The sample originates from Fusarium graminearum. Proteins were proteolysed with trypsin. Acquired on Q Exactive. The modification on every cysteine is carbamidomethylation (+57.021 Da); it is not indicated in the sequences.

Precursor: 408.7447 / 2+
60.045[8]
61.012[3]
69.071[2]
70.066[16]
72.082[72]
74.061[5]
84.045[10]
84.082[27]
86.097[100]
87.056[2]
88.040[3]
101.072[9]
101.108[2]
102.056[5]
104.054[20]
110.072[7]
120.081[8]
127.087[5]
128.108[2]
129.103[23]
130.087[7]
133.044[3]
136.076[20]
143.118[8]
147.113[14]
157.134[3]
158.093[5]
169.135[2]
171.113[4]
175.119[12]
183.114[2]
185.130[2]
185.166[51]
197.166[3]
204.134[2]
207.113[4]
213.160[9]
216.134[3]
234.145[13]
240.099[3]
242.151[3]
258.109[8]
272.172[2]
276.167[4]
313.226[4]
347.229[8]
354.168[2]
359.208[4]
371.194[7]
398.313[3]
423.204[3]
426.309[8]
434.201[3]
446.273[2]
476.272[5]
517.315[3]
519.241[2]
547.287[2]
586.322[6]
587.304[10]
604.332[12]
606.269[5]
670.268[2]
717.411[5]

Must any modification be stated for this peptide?
None to report.

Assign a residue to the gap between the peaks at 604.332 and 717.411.
Gap 113.079: leucine or isoleucine (L/I), residue mass 113.084.

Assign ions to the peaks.
Imm-L/I at 86.097, Imm-V at 72.082, a2 at 185.166, Imm-K-NH3 at 84.082, y1-H2O at 129.103, y1 at 147.113, y2 at 234.145, y5 at 604.332, Imm-E-H2O at 84.045, y5-NH3 at 587.304, Imm-Q at 101.072, b2 at 213.160, y3 at 347.229, Imm-S at 60.045, int QE at 258.109, y1-NH3 at 130.087, int IQE at 371.194, y5-H2O at 586.322, y4 at 476.272, Imm-E at 102.056, y6 at 717.411, y6 2+ at 359.208, a3 at 313.226, int IQ at 242.151, y2-H2O at 216.134, int QE-H2O at 240.099, Imm-K at 101.108

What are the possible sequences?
{"VIQELSK": "98%"}